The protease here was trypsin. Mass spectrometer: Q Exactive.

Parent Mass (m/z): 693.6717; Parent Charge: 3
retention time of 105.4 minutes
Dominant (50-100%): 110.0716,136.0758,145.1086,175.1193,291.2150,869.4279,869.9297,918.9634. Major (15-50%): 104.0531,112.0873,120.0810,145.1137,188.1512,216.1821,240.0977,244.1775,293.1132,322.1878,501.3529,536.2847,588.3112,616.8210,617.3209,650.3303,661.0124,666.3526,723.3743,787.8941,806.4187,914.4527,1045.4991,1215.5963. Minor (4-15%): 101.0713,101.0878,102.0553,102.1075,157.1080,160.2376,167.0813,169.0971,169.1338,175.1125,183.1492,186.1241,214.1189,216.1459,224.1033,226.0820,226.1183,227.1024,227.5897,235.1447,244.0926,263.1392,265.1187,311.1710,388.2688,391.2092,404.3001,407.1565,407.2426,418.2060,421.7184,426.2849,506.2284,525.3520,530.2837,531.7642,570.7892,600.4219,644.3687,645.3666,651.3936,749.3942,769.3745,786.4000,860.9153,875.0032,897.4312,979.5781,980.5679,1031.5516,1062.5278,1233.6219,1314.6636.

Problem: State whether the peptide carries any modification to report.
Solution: The answer is yes: an iTRAQ 4-plex tag on the N-terminus and phosphorylation on S13.

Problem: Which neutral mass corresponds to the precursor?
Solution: 2077.993 Da, obtained as 3 × (m/z − 1.00728).

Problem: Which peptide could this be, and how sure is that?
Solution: [iTRAQ4plex]-VYENVGLMQQQRS[Phospho]FR
Match probability: 99%
Competing matches: nothing close

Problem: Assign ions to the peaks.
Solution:
175.12: y1
322.19: y2
244.18: b1
407.24: b2
536.28: b3
650.33: b4
749.39: b5
806.42: b6
157.11: y1-18
391.21: y3-98
506.23: y7-18^2
1062.53: y8-98
531.76: y8-98^2
588.31: y9-98^2
616.82: y10-98^2
666.35: y11-98^2
723.37: y12-98^2
787.89: y13-98^2
869.43: y14-98^2
216.18: a1
661.01: prec-98^3
407.16: YEN internal
101.07: imm Q
102.06: imm E
104.05: imm M
112.09: imm R-17
120.08: imm F
136.08: imm Y
145.11: cleaved tag
617.32: y10-98^2 M+1
869.93: y14-98^2 M+1

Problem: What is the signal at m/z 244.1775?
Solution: The annotation at m/z 244.1775 is b1, which stands for the first residue (V), charge 1+.

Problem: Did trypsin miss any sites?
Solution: 1, C-terminal to R12.